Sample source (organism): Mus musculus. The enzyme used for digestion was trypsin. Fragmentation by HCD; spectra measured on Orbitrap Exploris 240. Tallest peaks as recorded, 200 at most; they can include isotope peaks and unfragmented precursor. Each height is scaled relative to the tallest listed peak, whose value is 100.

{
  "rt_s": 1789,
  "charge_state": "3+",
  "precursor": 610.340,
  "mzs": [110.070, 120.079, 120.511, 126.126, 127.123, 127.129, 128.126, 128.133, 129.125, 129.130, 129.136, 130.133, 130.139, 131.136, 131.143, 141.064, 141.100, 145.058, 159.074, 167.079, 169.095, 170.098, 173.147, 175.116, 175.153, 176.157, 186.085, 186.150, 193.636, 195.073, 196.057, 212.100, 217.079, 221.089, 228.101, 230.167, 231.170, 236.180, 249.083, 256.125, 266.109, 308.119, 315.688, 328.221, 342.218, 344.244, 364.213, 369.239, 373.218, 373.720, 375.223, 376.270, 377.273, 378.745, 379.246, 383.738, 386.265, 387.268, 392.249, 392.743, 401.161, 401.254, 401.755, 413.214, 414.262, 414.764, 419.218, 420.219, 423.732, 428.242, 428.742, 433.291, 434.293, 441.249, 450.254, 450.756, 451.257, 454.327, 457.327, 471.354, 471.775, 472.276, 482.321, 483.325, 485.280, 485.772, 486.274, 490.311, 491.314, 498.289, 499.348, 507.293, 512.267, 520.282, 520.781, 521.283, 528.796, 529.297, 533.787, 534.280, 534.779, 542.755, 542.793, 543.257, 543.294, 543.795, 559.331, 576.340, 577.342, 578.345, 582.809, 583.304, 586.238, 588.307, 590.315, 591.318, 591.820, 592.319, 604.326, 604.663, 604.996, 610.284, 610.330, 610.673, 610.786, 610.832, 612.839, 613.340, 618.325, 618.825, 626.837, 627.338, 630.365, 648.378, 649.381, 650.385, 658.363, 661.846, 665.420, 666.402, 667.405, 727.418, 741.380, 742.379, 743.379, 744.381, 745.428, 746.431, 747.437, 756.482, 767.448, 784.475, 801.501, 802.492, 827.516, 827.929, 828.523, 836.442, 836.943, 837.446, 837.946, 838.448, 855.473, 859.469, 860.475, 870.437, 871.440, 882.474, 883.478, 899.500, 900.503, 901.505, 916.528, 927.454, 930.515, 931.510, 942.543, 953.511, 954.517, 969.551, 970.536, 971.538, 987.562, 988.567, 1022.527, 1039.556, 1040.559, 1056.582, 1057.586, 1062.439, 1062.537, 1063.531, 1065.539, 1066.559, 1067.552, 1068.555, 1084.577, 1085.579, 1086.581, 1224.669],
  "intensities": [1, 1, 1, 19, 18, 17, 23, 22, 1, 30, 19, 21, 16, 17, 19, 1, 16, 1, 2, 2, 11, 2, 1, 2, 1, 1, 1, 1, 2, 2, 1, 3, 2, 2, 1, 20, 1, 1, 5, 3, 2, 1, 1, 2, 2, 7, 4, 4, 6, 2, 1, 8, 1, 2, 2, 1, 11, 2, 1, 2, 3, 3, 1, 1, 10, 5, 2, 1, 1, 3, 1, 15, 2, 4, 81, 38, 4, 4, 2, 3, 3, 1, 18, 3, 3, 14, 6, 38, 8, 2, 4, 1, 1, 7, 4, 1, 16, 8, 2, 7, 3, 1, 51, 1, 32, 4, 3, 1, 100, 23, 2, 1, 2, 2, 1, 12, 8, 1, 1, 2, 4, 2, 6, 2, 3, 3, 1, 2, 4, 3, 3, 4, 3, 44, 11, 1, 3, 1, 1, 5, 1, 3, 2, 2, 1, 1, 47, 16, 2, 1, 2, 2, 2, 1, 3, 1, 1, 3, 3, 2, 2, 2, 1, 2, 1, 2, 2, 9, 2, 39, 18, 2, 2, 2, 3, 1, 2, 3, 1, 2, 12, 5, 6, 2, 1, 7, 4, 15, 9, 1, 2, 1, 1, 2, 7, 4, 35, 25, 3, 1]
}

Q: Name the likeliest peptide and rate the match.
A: (tmt)-RIPSTDANPASGGK(tmt) (confident)

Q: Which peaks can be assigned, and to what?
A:
mz,ion
577.342,y4+
450.254,b6++
542.793,b8++
745.428,y6+
648.378,y5+
899.500,b6+
450.756,b6++ iso1
490.311,y3+
1084.577,b8+
543.294,b8++ iso1
129.130,tag reporter
1085.579,b8+ iso1
578.345,y4+ iso1
128.126,tag reporter
128.133,tag reporter
130.133,tag reporter
230.167,intact tag
131.143,tag reporter
129.136,tag reporter
126.126,tag reporter
127.123,tag reporter
900.503,b6+ iso1
482.321,b2-NH3+
127.129,tag reporter
131.136,tag reporter
141.100,int(PA-CO)
746.431,y6+ iso1
130.139,tag reporter
433.291,y2+
1056.582,a8+
485.772,b7++
970.536,b7+
591.318,b9++
386.265,b1+
169.095,int(PA)
649.381,y5+ iso1
882.474,b6-NH3+
1057.586,a8+ iso1
591.820,b9++ iso1
491.314,y3+ iso1
376.270,y1+
1067.552,b8-NH3+
534.280,b8-NH3++
373.218,y6++
486.274,b7++ iso1
971.538,b7+ iso1
666.402,b4-NH3+
543.795,b8++ iso2
441.249,b6-H2O++
1068.555,b8-NH3+ iso1
364.213,y6-H2O++
618.325,b10-NH3++
499.348,b2+
604.996,precursor-NH3+++ iso1
451.257,b6++ iso2
627.338,b10++ iso1
559.331,y4-H2O+
1086.581,b8+ iso2
626.837,b10++
483.325,b2-NH3+ iso1
256.125,int(PAS)
630.365,y5-H2O+
212.100,int(NP)
471.354,a2+
953.511,b7-NH3+
727.418,y6-H2O+
534.779,b8-NH3++ iso1
618.825,b10-NH3++ iso1
401.161,int(PSTD)
767.448,b5-NH3+
859.469,y7+
193.636,b1++
883.478,b6-NH3+ iso1
373.720,y6++ iso1
533.787,b8-H2O++
604.663,precursor-NH3+++
434.293,y2+ iso1
901.505,b6+ iso2
159.074,int(AS)
942.543,a7+
342.218,b4++
582.809,b9-NH3++
392.743,b5++
1066.559,b8-H2O+
217.079,int(TD)
387.268,b1+ iso1
784.475,b5+
170.098,int(PA) iso1
586.238,int(PSTDAN)
747.437,y6+ iso2
377.273,y1+ iso1
756.482,a5+
667.405,b4-NH3+ iso1
954.517,b7-NH3+ iso1
383.738,b5-H2O++
860.475,y7+ iso1
186.085,int(AN)
145.058,int(SG)
592.319,b9++ iso2
315.688,y5-H2O++
129.125,tag reporter
231.170,intact tag iso1
665.420,b4-H2O+
141.064,int(AS-H2O)
650.385,y5+ iso2

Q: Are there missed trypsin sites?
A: Uncut after R1; total 1.

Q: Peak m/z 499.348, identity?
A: That's b2+ at m/z 499.348, in other words the first 2 residues (RI), charge 1+.

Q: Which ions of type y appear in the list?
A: y1, y2, y3, y4, y5, y6 and y7.

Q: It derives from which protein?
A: Ras-related protein Rab-22A (Rab22a, P35285), residues 165 to 178.